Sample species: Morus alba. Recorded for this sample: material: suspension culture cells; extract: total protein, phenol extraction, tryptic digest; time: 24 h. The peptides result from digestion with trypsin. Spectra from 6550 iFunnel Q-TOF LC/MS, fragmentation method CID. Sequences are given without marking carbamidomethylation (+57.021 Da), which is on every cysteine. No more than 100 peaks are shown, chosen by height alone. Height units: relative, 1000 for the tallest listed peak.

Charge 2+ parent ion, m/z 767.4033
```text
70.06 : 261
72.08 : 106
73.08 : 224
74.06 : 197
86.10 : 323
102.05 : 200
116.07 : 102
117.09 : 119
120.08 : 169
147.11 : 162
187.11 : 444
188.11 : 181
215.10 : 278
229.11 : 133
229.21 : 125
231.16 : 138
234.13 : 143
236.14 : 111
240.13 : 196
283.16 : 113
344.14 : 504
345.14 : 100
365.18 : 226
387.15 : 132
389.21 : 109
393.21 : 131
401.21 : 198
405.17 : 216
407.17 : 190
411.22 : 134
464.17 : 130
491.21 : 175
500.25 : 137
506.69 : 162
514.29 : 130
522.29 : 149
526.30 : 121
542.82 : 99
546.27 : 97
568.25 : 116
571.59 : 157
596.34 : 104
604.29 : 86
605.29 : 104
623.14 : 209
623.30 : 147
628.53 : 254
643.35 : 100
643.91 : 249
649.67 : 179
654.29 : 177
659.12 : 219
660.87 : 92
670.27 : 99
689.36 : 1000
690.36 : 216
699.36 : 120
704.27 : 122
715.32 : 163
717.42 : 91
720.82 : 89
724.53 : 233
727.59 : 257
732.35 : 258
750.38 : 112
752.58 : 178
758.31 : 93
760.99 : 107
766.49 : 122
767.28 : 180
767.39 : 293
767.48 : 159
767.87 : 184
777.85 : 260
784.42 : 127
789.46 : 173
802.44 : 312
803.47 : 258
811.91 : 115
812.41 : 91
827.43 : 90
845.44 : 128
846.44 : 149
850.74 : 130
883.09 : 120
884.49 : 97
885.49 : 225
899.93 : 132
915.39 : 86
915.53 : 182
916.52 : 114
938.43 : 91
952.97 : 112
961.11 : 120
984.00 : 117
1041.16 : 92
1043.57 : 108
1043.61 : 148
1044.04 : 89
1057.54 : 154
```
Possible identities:
  DVEFQLIPINMSK (confidence 0.99)
Cleavages seen: 8 of 12 | Protein match: glutathione transferase (L484_011651, W9RF77)
Peak assignments: 147.11 y1+, 365.18 y3+, 689.36 y6+, 802.44 y7+, 915.53 y8+, 522.29 y9++, 215.10 b2+, 344.14 b3+, 491.21 b4+, 732.35 b6+, 845.44 b7+, 393.21 y7-NH3++, 715.32 b6-NH3+, 827.43 b7-H2O+, 187.11 a2+, 767.39 p++, 389.21 internal-FQL, 405.17 internal-EFQ, 70.06 imm(P), 72.08 imm(V), 86.10 imm(L/I), 102.05 imm(E), 120.08 imm(F), 345.14 b3+ iso1